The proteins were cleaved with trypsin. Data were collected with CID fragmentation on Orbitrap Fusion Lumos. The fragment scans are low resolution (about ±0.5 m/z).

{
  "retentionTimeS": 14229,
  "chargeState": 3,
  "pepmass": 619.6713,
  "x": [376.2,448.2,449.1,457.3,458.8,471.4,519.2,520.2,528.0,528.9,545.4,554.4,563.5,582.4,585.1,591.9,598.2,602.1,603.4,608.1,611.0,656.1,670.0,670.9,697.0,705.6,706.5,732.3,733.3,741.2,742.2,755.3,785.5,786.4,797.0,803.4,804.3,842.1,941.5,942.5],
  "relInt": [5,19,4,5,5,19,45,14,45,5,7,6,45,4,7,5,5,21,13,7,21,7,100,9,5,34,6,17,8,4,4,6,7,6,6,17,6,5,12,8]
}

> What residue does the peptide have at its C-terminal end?
Arginine, symbol R.

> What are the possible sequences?
[+229.1629]-IPEWWLANVAC[+57.0215]LR (confident, 99%)

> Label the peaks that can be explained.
[(448.2, "y3"), (519.2, "y4"), (732.3, "y6"), (803.4, "y7"), (458.8, "y8^2+"), (755.3, "b4"), (941.5, "b5"), (471.4, "b5^2+"), (528.0, "b6^2+"), (563.5, "b7^2+"), (670.0, "b9^2+"), (705.6, "b10^2+"), (785.5, "b11^2+"), (449.1, "y3 isotope"), (520.2, "y4 isotope"), (733.3, "y6 isotope"), (804.3, "y7 isotope"), (942.5, "b5 isotope")]

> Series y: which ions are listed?
y3, y4, y6, y7 and y8.

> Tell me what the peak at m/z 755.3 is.
The identity of the m/z 755.3 peak is b4: the first 4 residues (IPEW), charge 1+.